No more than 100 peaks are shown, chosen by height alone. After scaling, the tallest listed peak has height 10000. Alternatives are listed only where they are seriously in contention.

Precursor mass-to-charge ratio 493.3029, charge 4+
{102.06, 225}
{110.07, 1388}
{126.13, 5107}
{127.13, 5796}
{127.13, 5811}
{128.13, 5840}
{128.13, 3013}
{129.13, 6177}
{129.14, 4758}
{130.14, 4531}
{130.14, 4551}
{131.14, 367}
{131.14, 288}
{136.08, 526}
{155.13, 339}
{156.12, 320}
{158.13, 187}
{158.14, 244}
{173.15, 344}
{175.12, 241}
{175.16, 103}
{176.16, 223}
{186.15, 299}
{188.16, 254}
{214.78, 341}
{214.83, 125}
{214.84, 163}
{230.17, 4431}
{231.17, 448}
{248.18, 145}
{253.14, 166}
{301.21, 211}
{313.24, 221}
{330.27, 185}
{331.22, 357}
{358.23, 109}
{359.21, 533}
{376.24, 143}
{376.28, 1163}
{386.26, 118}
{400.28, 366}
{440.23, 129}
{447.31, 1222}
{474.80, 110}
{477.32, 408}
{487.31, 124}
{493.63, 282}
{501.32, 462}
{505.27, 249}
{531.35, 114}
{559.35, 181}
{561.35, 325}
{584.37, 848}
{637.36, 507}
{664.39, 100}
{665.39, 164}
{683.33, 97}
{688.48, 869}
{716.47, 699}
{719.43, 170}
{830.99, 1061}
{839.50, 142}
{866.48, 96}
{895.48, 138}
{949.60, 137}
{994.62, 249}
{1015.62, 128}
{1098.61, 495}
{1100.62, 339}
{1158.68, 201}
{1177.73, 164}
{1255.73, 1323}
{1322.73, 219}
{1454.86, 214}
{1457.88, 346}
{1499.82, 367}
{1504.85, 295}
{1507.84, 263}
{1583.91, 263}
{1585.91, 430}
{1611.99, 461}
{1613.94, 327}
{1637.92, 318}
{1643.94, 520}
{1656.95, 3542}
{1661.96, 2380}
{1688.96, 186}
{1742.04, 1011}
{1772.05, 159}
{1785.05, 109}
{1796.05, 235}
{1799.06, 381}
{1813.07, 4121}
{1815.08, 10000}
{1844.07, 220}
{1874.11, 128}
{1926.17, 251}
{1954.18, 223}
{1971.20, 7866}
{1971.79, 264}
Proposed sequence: (tmt)-EK(tmt)PYK(tmt)C(cam)TK(tmt)
ID confidence: 90%
Runners-up: nothing close
Modified residues: a TMT 6/10/11-plex tag on the N-terminus, a TMT 6/10/11-plex tag on K2, a TMT 6/10/11-plex tag on K5, carbamidomethylation on C6 and a TMT 6/10/11-plex tag on K8 | Elemental formula: C78[13C]16H156N16[15N]4O22S | Calculated monoisotopic mass: 1969.1842 Da | Matched intensity: 53% | Bonds covered: 6 of 7 | Observed mass: 1969.182 Da | Order taken from the database: P3-Y4
Ions assigned:
376.28: y1
477.32: y2
637.36: y3
994.62: y4
1611.99: y7
359.21: b1
716.47: b2
331.22: a1
688.48: a2
102.06: immonium E
136.08: immonium Y
230.17: intact tag
126.13: reporter
127.13: reporter
127.13: reporter
128.13: reporter
128.13: reporter
129.13: reporter
129.14: reporter
130.14: reporter
130.14: reporter
131.14: reporter
131.14: reporter
231.17: intact tag 13C

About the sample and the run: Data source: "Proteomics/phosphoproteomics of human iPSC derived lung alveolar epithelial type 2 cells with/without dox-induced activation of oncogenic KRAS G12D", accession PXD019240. The specimen is from Homo sapiens. enzyme=trypsin. The mass spectrometer used for acquisition was Q Exactive HF-X. Fragment peaks have been charge-reduced to 1+ wherever their charge could be determined.